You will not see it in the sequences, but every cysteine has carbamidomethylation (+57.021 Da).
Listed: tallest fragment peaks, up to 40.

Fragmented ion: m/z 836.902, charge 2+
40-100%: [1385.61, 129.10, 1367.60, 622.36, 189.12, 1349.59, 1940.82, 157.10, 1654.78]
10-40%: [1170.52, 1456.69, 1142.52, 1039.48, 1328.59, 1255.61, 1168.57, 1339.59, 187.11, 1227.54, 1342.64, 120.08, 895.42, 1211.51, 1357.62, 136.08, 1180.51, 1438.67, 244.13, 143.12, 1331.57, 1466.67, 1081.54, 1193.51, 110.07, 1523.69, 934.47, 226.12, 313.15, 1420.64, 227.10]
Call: VGSSSSSFRGSMGTGVGL, probability 0.99
Modified residues: none
Elemental formula: C68H113N21O26S
Calculated monoisotopic mass: 1671.7886 Da
Share of listed intensity explained: 59%
Backbone bonds with an ion: 14 of 17
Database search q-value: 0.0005
Protein: Keratin, type II cytoskeletal 8 (Krt8, P11679)
Taxon: Mus musculus
Order taken from the database: V1-G2, G10-S11, G17-L18
Peak annotations: imm. F = 120.08 | a2 = 129.10 | b2 = 157.10 | y2 = 189.12 | b3-H2O = 226.12 | b3 = 244.13 | b4-H2O = 313.15 | b9 = 895.42 | y10 = 934.47 | b11 = 1039.48 | y11 = 1081.54 | y12 = 1168.57 | b12 = 1170.52 | b13 = 1227.54 | y13 = 1255.61 | b14 = 1328.59 | y14 = 1342.64 | a15 = 1357.62 | b15-H2O = 1367.60 | b15 = 1385.61 | b16-H2O = 1466.67 | b17-H2O = 1523.69

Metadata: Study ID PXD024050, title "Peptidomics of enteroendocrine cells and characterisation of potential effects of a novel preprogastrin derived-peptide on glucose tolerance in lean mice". Biological source: Mus musculus. No protease digestion was performed before the peptides were measured. The instrument was Q Exactive.